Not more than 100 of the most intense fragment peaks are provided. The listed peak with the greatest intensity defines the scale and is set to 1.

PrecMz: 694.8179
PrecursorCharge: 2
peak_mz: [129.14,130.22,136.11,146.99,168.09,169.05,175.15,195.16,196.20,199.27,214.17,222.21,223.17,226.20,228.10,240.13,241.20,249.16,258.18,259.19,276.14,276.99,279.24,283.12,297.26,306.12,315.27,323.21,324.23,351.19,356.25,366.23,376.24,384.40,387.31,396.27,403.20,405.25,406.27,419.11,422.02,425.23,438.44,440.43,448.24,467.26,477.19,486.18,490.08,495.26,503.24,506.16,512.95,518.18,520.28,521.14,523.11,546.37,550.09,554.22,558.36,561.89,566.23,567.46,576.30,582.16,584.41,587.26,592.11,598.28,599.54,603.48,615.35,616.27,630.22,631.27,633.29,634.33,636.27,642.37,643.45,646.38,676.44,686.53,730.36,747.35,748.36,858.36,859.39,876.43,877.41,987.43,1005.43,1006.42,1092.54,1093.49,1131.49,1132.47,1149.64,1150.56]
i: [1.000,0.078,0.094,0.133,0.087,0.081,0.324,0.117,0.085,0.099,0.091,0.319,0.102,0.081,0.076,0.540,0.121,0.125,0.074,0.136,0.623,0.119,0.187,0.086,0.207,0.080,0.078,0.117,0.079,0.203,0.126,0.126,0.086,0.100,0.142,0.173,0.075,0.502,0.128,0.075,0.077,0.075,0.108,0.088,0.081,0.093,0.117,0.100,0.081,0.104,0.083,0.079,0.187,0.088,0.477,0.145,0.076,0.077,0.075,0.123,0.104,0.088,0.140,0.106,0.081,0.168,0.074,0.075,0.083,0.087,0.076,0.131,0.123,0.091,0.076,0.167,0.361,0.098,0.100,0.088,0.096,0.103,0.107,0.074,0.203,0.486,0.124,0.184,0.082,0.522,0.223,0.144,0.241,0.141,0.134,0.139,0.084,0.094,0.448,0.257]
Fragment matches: 175.15 [y1] | 276.14 [y2] | 405.25 [y3] | 520.28 [y4] | 633.29 [y5] | 747.35 [y6] | 876.43 [y7] | 1005.43 [y8] | 1092.54 [y9] | 1149.64 [y10] | 240.13 [b2] | 297.26 [b3] | 642.37 [b6] | 258.18 [y2-H2O] | 259.19 [y2-NH3] | 615.35 [y5-H2O] | 730.36 [y6-NH3] | 858.36 [y7-H2O] | 987.43 [y8-H2O] | 1131.49 [y10-H2O] | 1132.47 [y10-NH3] | 222.21 [b2-H2O] | 279.24 [b3-H2O] | 366.23 [b4-H2O] | 495.26 [b5-H2O] | 356.25 [a4] | 503.24 [y4-NH3 or y8²⁺] | 406.27 [y3 iso1] | 521.14 [y4 iso1] | 634.33 [y5 iso1] | 748.36 [y6 iso1] | 877.41 [y7 iso1] | 1006.42 [y8 iso1] | 1150.56 [y10 iso1]
Proposed peptides: {"[Ammonia-loss]-QKGSEENLDETR": "99%"}
PTMs: ammonia loss on the N-terminus
Precursor error: -0.2 ppm
Intensity explained: 52%
From protein: Alpha-adducin (Add1, Q9QYC0)
Position in protein: 583-594
Observed mass: 1387.621 Da

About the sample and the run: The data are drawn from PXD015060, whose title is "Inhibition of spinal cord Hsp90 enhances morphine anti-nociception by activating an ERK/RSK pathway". The sample was prepared from Mus musculus. The sample: material: spinal cord lysate; extract: SDS-PAGE gel slice, in-gel trypsin digest. Note that the instrument was Orbitrap Fusion Lumos. Fragment tolerance: 0.5 m/z.